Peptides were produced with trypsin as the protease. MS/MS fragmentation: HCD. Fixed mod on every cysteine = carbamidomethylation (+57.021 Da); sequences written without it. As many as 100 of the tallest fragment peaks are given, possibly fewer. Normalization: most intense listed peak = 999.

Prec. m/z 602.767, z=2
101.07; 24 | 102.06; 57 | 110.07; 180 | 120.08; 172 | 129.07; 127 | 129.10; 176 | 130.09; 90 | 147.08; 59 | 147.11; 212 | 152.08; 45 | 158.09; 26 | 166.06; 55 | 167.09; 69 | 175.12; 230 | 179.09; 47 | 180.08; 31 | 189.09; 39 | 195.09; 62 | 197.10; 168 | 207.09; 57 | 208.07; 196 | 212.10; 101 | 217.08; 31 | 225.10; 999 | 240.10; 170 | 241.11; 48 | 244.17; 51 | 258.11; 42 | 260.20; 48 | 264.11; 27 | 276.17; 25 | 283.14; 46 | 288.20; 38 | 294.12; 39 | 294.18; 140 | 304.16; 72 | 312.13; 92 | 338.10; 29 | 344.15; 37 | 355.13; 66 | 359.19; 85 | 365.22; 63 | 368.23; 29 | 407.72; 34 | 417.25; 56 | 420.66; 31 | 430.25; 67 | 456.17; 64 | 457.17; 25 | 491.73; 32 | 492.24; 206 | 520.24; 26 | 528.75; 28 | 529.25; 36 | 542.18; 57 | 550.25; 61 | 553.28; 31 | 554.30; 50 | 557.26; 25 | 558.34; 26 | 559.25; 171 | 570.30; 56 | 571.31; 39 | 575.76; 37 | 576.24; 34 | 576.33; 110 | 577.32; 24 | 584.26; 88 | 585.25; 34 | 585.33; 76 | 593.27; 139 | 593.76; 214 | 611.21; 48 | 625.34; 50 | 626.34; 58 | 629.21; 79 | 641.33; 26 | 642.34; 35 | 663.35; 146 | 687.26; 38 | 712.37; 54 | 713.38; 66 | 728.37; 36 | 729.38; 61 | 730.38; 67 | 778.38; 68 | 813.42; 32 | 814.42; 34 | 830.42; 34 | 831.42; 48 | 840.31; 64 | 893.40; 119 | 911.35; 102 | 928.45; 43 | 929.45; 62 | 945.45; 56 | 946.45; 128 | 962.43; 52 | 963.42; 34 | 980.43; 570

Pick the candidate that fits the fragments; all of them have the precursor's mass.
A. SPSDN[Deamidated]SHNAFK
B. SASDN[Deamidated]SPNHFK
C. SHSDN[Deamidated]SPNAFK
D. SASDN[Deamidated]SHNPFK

Option: C; peptide: SHSDN[Deamidated]SPNAFK. b and y ions matched in the spectrum: 8 for A, 7 for B, 15 for C and 7 for D.

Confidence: 99%
Fragment annotation:
  147.11 y1 +K
  294.18 y2 +F
  365.22 y3 +A
  663.35 y6 +SPN
  778.38 y7 +N[Deamidated]
  893.40 y8 +D
  980.43 y9 +S
  559.25 y10^2 +H
  225.10 b2 +SH
  312.13 b3 +S
  542.18 b5 +DN[Deamidated]
  629.21 b6 +S
  840.31 b8 +PN
  420.66 b8^2
  911.35 b9 +A
  129.10 y1-18
  130.09 y1-17
  276.17 y2-18
  962.43 y9-18
  550.25 y10-18^2
  207.09 b2-18
  294.12 b3-18
  611.21 b6-18
  355.13 b7-17^2
  197.10 a2
  593.76 precursor-18^2
  212.10 PN internal
  283.14 PNA internal
  110.07 imm. H
  120.08 imm. F